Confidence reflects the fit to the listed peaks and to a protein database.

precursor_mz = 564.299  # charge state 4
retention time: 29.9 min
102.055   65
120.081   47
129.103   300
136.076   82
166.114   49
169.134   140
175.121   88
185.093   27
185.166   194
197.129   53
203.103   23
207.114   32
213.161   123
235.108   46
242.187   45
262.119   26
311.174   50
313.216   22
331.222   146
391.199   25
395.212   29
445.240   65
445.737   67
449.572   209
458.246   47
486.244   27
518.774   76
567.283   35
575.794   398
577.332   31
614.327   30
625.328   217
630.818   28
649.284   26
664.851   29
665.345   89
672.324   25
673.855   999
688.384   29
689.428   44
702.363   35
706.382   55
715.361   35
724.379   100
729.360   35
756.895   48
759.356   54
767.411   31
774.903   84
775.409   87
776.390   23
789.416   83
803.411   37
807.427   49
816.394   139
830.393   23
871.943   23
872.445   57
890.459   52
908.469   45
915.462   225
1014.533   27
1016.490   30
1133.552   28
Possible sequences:
1. LKAYTETTPVNFISWGDRR	confident, 98%
PTMs: none
Elemental formula: C102H156N28O30
Calculated mass: 2253.1542 Da
Source protein: Indolepyruvate oxidoreductase subunit IorA (SAMN02745219_02830, A0A1M6KAT7)
Residues whose order the peaks leave open: L1-K2, A3-T5, S14-D17
What each peak is: 102.055: imm. E | 120.081: imm. F | 136.076: imm. Y | 166.114: y2^2 | 169.134: int. PV-CO | 175.121: y1 | 185.093: int. TT-H2O | 197.129: int. PV | 203.103: int. TT | 207.114: int. AY-CO | 235.108: int. AY | 242.187: b2 | 262.119: int. NF | 311.174: int. PVN | 331.222: y2 | 395.212: b7-H2O^2 | 445.240: y7^2 | 445.737: b8-H2O^2 | 449.572: y11^3 | 486.244: y4-NH3 | 518.774: y8^2 | 567.283: y9-NH3^2 | 575.794: y9^2 | 577.332: b5 | 625.328: y10^2 | 664.851: y11-H2O^2 | 665.345: y11-NH3^2 | 672.324: y5-NH3 | 673.855: y11^2 | 706.382: b6 | 724.379: y12^2 | 759.356: y6-NH3 | 774.903: y13^2 | 775.409: y13^2+i | 776.390: y6 | 789.416: b7-H2O | 807.427: b7 | 872.445: y7-NH3 | 890.459: b8-H2O | 908.469: b8 | 1133.552: y9-NH3

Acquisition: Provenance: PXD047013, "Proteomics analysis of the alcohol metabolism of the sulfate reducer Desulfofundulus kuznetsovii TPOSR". The origin of the sample is Desulfofundulus sp. TPOSR. Conditions of this sample: strain: TPOSR (DSM 110707); genome: GCF_011393055.1; material: cells; treatment: lactate (20 mM) as electron donor; time: mid-exponential phase. Protease used: trypsin. Instrument: Orbitrap Exploris 480; fragmentation: HCD.